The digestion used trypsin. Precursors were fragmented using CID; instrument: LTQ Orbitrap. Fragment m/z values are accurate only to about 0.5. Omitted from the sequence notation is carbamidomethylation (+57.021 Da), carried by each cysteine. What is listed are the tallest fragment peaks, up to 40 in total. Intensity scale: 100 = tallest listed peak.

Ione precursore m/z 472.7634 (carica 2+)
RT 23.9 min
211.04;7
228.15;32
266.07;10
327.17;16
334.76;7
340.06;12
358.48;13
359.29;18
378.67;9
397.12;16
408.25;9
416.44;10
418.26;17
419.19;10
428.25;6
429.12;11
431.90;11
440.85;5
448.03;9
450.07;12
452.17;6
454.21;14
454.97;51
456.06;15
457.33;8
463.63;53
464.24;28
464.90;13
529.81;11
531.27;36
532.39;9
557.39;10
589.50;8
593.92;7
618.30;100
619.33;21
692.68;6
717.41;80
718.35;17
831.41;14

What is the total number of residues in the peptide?
The peptide is 8 residues long.

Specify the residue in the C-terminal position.
R (arginine).

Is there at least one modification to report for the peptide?
No, there is none to report.

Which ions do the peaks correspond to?
b2-NH3: 211.04
b2: 228.15
y4(2+): 266.07
b3: 327.17
y6(2+): 359.29
b4-NH3: 397.12
y7(2+): 416.44
y3: 418.26
precursor-H2O(2+): 463.63
y4: 531.27
y4 M+1: 532.39
y5: 618.30
y5 M+1: 619.33
y6: 717.41
y6 M+1: 718.35
y7: 831.41

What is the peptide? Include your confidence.
INVSLNER
Match confidence: 99%

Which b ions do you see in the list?
b2 and b3.